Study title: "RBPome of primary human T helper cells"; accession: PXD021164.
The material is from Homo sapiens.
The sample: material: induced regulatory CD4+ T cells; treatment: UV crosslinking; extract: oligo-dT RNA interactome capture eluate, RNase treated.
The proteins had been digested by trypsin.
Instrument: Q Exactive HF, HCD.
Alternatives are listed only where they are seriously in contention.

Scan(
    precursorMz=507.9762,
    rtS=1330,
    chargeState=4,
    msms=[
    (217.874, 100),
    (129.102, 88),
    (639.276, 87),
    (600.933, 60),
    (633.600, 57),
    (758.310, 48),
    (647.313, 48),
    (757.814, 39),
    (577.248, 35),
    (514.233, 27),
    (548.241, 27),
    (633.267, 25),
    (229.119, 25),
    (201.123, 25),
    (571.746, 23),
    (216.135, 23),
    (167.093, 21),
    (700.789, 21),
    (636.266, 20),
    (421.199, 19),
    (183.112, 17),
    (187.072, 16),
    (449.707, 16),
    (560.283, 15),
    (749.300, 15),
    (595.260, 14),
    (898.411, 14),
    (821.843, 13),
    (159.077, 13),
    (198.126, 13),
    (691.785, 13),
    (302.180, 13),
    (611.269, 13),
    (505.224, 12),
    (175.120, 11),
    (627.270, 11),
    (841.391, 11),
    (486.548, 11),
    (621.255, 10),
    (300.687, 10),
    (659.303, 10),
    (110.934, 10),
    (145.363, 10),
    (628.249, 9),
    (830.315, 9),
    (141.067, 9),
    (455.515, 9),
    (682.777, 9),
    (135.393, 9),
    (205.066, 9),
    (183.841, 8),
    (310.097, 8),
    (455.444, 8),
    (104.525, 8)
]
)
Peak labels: {"y1": 175.120, "y5": 560.283, "y6": 647.313, "y7": 841.391, "y7++": 421.199, "y8": 898.411, "y8++": 449.707, "y9++": 514.233, "y10++": 571.746, "y11++": 636.266, "y12++": 700.789, "y13++": 757.814, "y14++": 821.843, "y14+++": 548.241, "y15+++": 577.248, "y16+++": 600.933, "y17+++": 639.276, "b2": 229.119, "b12++": 691.785, "y9-H2O++": 505.224, "y11-H2O++": 627.270, "y13-NH3++": 749.300, "b12-H2O++": 682.777, "a2": 201.123, "internal AS-H2O": 141.067, "internal AS": 159.077, "internal DA": 187.072, "internal SK": 216.135, "y13++ 13C": 758.310}
Best match: IDASKNEEDEGH(+57.02)SNSSPR
Conf.: 90%
Error: -1.2 ppm
Explained intensity: 58%
Cleavages seen: 14 of 17
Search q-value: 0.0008
Species: Homo sapiens
Neutral mass: 2027.876 Da
Order taken from the database: N14-P17